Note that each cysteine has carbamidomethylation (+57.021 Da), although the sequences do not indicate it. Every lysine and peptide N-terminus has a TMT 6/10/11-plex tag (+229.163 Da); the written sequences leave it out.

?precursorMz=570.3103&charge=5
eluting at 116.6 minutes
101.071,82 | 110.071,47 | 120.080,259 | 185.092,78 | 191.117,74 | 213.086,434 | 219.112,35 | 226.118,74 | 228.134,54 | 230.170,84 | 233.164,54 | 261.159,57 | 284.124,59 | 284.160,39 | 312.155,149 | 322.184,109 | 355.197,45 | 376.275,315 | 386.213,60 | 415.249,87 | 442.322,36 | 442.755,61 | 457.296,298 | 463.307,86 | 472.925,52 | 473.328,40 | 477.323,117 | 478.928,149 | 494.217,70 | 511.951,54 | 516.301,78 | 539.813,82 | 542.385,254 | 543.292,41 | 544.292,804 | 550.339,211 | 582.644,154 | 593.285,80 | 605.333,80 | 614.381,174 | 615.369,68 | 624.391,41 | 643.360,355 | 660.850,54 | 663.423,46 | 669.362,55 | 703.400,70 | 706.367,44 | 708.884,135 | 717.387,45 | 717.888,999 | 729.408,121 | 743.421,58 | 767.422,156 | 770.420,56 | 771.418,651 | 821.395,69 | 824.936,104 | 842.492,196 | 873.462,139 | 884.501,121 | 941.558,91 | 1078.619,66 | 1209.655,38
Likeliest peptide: GGAEVQIFAPDVPQMHVIDHTK [high]
Modified residues: only the fixed ones | Theoretical neutral mass: 2846.5155 Da | Explained intensity: 81% | Bonds covered: 18 of 21 | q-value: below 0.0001
Marked peaks: 101.071 (immonium Q) | 110.071 (immonium H) | 120.080 (immonium F) | 185.092 (int. PD-CO) | 191.117 (int. FA-CO) | 213.086 (int. PD) | 219.112 (int. FA) | 226.118 (int. PQ) | 228.134 (int. VQ) | 230.170 (intact tag) | 233.164 (int. IF-CO) | 261.159 (int. IF) | 284.124 (int. APD) | 312.155 (int. PDV) | 376.275 (y1+) | 415.249 (b3+) | 477.323 (y2+) | 478.928 (y10+++) | 494.217 (int. PQMH) | 511.951 (y11+++) | 516.301 (a4+) | 539.813 (y7++) | 544.292 (b4+) | 582.644 (y13+++) | 593.285 (int. PQMHV) | 605.333 (y8++) | 614.381 (y3+) | 615.369 (a5+) | 643.360 (b5+) | 660.850 (y9-NH3++) | 669.362 (y9++) | 706.367 (int. PQMHVI) | 708.884 (y10-H2O++) | 717.888 (y10++) | 729.408 (y4+) | 743.421 (a6+) | 767.422 (y11++) | 771.418 (b6+) | 824.936 (y12++) | 842.492 (y5+) | 873.462 (y13++) | 884.501 (b7+) | 941.558 (y6+) | 1078.619 (y7+) | 1209.655 (y8+)

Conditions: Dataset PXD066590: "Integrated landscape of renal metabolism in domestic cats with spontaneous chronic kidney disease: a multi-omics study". Organism(s): Felis catus. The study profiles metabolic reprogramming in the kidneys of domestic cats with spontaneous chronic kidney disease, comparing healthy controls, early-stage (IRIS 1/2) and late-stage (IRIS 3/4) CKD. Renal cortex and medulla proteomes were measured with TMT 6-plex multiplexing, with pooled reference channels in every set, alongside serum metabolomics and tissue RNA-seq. The sample: material: kidney cortex. For digestion, trypsin was used. The instrument in this experiment was Orbitrap Fusion Lumos.